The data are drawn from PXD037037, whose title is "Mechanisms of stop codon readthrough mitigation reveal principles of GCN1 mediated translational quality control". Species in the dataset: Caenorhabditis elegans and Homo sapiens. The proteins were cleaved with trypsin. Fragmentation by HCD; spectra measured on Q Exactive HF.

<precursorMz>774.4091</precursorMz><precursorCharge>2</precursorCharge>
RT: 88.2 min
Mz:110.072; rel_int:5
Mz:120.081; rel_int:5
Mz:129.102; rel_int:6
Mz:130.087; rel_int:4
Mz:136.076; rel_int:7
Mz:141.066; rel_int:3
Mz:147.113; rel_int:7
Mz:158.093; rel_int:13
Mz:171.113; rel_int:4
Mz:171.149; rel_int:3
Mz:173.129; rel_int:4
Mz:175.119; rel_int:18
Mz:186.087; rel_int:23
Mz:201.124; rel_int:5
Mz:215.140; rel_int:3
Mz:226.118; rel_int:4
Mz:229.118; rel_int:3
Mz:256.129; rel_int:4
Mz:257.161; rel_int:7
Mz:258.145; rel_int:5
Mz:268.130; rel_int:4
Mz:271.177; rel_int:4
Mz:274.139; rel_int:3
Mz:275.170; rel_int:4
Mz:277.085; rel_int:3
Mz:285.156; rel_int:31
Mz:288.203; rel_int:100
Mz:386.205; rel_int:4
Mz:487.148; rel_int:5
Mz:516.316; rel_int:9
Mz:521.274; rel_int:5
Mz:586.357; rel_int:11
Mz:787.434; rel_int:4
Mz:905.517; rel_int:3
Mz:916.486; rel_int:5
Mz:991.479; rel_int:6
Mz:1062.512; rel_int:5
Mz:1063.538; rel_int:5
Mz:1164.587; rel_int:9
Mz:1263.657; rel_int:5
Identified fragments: 285.156 b(3), 186.087 b(2), 158.093 a(2), 586.357 y(5), 1164.587 y(10), 257.161 a(3), 147.113 y(1), 129.102 y(1)-H2O, 1263.657 y(11), 120.081 imm(F), 1063.538 y(9), 916.486 y(8), 258.145 y(2)-NH3, 268.130 b(3)-NH3, 787.434 y(7), 275.170 y(2), 130.087 y(1)-NH3
Candidates: {"NAVVTFESNPTIQK": "99%"}
Molecular formula: C68H110N18O23
Calculated monoisotopic mass: 1546.7991 Da
Precursor error: +2.9 ppm
Explained intensity: 41%
Precursor neutral mass: 1546.804 Da
Order taken from the database: N1-A2, S8-N9, P10-I12